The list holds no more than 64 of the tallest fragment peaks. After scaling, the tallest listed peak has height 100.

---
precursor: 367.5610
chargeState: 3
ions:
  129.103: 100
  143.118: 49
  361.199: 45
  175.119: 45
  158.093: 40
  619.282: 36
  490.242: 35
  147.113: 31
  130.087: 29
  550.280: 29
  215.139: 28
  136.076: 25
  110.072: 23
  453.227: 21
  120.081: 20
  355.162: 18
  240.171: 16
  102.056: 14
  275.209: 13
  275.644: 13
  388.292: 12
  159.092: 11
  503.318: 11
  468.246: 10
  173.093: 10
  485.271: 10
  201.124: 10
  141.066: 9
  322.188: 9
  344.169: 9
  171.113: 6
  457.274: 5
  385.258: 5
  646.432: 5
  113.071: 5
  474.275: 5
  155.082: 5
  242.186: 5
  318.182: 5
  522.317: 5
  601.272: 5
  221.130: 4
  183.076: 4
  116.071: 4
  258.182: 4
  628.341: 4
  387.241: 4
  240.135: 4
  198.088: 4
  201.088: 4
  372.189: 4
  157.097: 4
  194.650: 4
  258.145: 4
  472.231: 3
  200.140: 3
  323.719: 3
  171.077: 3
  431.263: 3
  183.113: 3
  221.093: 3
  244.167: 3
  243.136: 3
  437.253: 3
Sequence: KENILDLKK
Reliability: secure, 99%
Formula: C49H89N13O15 | Precursor error: +1.0 ppm | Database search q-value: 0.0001 | Protein's organism: Neurospora crassa
Fragment matches:
- y1-H2O, 129.103
- y1, 147.113
- y1-NH3, 130.087
- b3-NH3, 355.162
- immonium E, 102.056
- y2, 275.209
- y3, 388.292
- y4, 503.318
- b4-NH3, 468.246
- b4, 485.271
- a4, 457.274
- y2-NH3, 258.182
- b2-H2O, 240.135
- b3, 372.189
- y3²⁺, 194.650
- b2, 258.145
- b4²⁺, 243.136

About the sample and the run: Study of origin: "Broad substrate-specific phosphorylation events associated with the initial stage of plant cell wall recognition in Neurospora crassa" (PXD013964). organism=Neurospora crassa. The sample: strain: FGSC 2489; genotype: wild type; medium: Vogel's salts, pre-grown on 2% sucrose; treatment: D-xylose; dose: 2 mM; time: 2 minute. Enzyme: trypsin. Acquisition was done on Q Exactive.